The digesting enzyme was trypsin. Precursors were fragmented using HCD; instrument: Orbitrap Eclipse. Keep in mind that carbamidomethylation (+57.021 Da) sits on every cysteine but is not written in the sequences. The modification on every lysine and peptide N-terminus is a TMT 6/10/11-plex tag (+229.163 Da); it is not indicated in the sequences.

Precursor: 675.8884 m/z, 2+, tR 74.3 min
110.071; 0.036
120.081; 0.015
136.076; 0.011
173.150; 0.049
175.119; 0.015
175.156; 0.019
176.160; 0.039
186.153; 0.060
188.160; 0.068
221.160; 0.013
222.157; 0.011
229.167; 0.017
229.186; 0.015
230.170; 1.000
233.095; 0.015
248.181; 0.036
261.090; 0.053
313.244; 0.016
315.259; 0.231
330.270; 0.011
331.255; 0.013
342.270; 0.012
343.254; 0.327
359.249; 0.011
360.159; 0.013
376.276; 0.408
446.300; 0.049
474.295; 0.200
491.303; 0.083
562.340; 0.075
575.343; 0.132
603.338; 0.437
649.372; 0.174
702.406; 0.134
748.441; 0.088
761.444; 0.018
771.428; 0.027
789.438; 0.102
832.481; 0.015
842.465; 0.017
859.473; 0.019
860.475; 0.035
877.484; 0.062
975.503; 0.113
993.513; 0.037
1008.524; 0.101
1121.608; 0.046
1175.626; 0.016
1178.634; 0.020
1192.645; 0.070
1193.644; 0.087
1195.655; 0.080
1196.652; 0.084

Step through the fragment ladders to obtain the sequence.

The neutral mass calculated from the precursor m/z 675.8884 and charge 2+ is 1349.762 Da.

In the y series, reading runs from the C-terminus and begins at water plus a proton (19.018):
y1 376.276: +357.258 = K(+229.16)
y2 491.303: +115.027 = D
y3 562.340: +71.037 = A
y4 649.372: +87.032 = S
y5 748.441: +99.069 = V
y6 877.484: +129.043 = E
y7 1008.524: +131.040 = M
From: last y ion; to: whole peptide (MH+); difference: 342.25 = L/I with the terminal +229.16

b ladder, starting at 1.007 for a proton, read from the N-terminus:
b1 343.254: +342.247 = L/I with the terminal +229.16
b2 474.295: +131.041 = M
b3 603.338: +129.043 = E
b4 702.406: +99.068 = V
b5 789.438: +87.032 = S
b6 860.475: +71.037 = A
b7 975.503: +115.028 = D
What remains between the final b ion and the whole peptide (MH+, less water)? 357.26 = K(+229.16)

We match the spectrum to LMEVSADK, calculated mass 1349.763 Da. Note that the steps do not separate L from I.

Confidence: firm, 99%
Peak labels: 230.17 is intact tag, 233.10 is internal ME-CO, 261.09 is internal ME, 315.26 is a_1, 343.25 is b_1, 359.25 is y_1-NH3, 360.16 is internal MEV, 376.28 is y_1, 446.30 is a_2, 474.30 is b_2, 491.30 is y_2, 562.34 is y_3, 575.34 is a_3, 603.34 is b_3, 649.37 is y_4, 702.41 is b_4, 748.44 is y_5, 761.44 is a_5, 771.43 is b_5-H2O, 789.44 is b_5, 832.48 is a_6, 842.47 is b_6-H2O, 859.47 is y_6-H2O, 860.48 is b_6, 877.48 is y_6, 975.50 is b_7, 1008.52 is y_7